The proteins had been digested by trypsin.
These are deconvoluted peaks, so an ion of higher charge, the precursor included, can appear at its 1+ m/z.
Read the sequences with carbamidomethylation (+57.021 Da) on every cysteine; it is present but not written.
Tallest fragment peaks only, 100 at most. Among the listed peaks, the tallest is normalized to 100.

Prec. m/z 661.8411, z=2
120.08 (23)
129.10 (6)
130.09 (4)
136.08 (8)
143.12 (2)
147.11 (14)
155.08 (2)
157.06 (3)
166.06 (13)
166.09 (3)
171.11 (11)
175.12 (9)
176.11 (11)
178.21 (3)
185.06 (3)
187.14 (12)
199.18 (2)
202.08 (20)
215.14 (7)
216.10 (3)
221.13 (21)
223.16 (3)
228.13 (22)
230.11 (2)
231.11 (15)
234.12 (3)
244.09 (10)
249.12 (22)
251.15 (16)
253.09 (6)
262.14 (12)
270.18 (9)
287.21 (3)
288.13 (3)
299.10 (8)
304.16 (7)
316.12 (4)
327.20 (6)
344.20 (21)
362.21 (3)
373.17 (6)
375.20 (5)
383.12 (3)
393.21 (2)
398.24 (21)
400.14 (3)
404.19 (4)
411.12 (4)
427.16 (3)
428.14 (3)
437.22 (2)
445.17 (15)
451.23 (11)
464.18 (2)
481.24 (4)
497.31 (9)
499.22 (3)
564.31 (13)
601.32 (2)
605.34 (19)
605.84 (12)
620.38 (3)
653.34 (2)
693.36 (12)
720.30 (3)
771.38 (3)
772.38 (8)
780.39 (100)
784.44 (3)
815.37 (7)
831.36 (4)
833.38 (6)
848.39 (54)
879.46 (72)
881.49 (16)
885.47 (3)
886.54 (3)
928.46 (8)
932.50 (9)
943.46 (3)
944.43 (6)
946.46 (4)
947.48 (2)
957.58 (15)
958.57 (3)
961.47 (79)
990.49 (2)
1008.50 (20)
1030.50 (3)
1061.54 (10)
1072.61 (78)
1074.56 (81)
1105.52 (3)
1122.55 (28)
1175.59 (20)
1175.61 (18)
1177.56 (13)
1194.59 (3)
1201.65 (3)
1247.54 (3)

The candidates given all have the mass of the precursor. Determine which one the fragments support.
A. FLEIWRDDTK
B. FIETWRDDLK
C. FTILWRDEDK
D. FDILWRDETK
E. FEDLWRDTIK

Option C.

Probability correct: 0.99
Labelled peaks:
- 147.11: y1
- 262.14: y2
- 848.39: y6
- 961.47: y7
- 481.24: y7 2+
- 1074.56: y8
- 1175.61: y9
- 249.12: b2
- 362.21: b3
- 932.50: b7
- 1061.54: b8
- 129.10: y1-H2O
- 130.09: y1-NH3
- 373.17: y3-H2O
- 831.36: y6-NH3
- 943.46: y7-H2O
- 231.11: b2-H2O
- 344.20: b3-H2O
- 221.13: a2
- 120.08: imm(F)